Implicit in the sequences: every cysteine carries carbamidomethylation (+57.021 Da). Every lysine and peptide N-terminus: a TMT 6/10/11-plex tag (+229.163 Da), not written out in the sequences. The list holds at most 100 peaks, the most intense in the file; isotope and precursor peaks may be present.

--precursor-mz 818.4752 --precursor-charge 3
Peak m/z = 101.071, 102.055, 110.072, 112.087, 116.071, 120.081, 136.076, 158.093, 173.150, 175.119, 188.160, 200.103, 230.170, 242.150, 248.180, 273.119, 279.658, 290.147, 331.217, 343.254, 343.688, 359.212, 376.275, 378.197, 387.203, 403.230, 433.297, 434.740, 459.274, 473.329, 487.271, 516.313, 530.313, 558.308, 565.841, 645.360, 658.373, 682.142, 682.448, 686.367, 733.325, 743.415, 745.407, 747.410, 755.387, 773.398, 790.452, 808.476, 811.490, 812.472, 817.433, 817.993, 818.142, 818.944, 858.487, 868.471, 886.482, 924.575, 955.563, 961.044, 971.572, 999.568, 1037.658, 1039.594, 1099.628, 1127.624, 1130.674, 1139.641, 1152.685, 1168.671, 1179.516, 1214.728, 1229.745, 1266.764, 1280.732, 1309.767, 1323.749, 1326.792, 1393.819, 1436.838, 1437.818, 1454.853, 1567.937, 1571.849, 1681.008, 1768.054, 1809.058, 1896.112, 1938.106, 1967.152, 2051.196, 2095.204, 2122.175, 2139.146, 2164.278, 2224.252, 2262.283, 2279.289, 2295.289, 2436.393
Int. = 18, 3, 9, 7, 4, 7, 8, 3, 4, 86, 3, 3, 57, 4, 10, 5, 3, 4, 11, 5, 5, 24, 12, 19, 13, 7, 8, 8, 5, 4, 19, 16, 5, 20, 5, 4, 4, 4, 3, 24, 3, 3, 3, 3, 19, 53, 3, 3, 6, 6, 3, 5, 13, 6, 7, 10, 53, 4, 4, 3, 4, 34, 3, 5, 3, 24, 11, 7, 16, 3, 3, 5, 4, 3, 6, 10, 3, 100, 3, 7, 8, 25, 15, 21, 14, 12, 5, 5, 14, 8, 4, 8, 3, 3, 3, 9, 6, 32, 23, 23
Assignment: EQAQSLIQPVKQEILDR 99%
PTMs: only the fixed ones
Calculated monoisotopic mass: 2452.4055 Da
Error: -0.7 ppm
Share of listed intensity explained: 74%
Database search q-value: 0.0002
Neutral mass: 2452.404 Da
Explained peaks: Q immonium (101.071); E immonium (102.055); R-NH3 immonium (112.087); y1-NH3 (158.093); y1 (175.119); internal-QA (200.103); tag ion (230.170); internal-IQ (242.150); y2-NH3 (273.119); y2 (290.147); a1 (331.217); b1 (359.212); y3 (403.230); a2 (459.274); b2 (487.271); y4 (516.313); a3 (530.313); b3 (558.308); y7++ (565.841); y5 (645.360); a4 (658.373); internal-QPVK (682.448); b4 (686.367); a5 (745.407); b5-H2O (755.387); b5 (773.398); internal-PVKQE (811.490); precursor-H2O+++ (812.472); a6 (858.487); b6-H2O (868.471); b6 (886.482); internal-PVKQEI (924.575); b13-NH3++ (961.044); a7 (971.572); b7 (999.568); y16-NH3++ (1039.594); a8 (1099.628); b8 (1127.624); y7 (1130.674); y8 (1229.745); y9-NH3 (1309.767); b10 (1323.749); y9 (1326.792); y10-H2O (1436.838); y10-NH3 (1437.818); y10 (1454.853); y11 (1567.937); b11 (1681.008); y13 (1768.054); b12 (1809.058); y14 (1896.112); b13 (1938.106); y15 (1967.152); b14 (2051.196); y16 (2095.204); b15 (2164.278); b16-NH3 (2262.283); b16 (2279.289)

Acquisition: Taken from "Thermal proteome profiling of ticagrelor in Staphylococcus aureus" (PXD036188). Organism(s): Staphylococcus aureus. The sample: tmt mix: ticagrelor doses and temperatures (2D thermal proteome profiling). Proteins were proteolysed with trypsin. Tandem mass spectra were obtained on Q Exactive.